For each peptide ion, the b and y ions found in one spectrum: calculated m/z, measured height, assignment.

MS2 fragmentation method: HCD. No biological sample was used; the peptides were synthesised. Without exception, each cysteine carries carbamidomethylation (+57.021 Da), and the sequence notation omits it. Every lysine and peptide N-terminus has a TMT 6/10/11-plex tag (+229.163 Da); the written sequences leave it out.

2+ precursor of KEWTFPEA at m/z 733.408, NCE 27
219.098:200[y2] 316.150:6498[y3]
463.219:1100[y4] 502.302:3200[b4++]
575.837:9999[b5++] 587.428:400[b1]
624.363:1000[b6++] 688.884:5297[b7++]
716.471:600[b2] 750.346:200[y6]
902.550:500[b3] 1003.598:1300[b4]
1150.666:2400[b5]

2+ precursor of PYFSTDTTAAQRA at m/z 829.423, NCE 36
246.156:1000[y2] 327.223:300[b1]
374.215:900[y3] 445.252:900[y4]
490.286:5000[b2] 516.289:900[y5]
617.337:700[y6] 637.355:3200[b3]
718.384:9999[y7] 724.387:1800[b4]
784.899:1800[b12++] 825.434:1400[b5]
833.411:900[y8] 934.459:1100[y9]
940.461:6498[b6] 1021.491:2800[y10]
1041.509:1200[b7] 1142.557:900[b8]
1168.559:2500[y11] 1213.594:1500[b9]
1284.631:1400[b10] 1331.623:1300[y12]
1412.690:600[b11]

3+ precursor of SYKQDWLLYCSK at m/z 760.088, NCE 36
312.173:200[y3++] 317.202:500[b1]
376.276:2500[y1] 419.265:300[b3++]
463.308:1700[y2] 480.266:300[b2]
483.295:400[b4++] 540.808:9999[b5++]
623.338:2800[y3] 633.848:3601[b6++]
690.390:4599[b7++] 746.932:2400[b8++]
786.402:3401[y4] 828.464:600[b9++]
899.486:2600[y5] 900.000:100[y10++]
908.479:200[b10++] 981.532:300[y11++]
1012.570:900[y6] 1080.609:900[b5]
1198.649:1500[y7] 1266.688:400[b6]
1313.676:200[y8] 1379.772:300[b7]
1492.856:200[b8]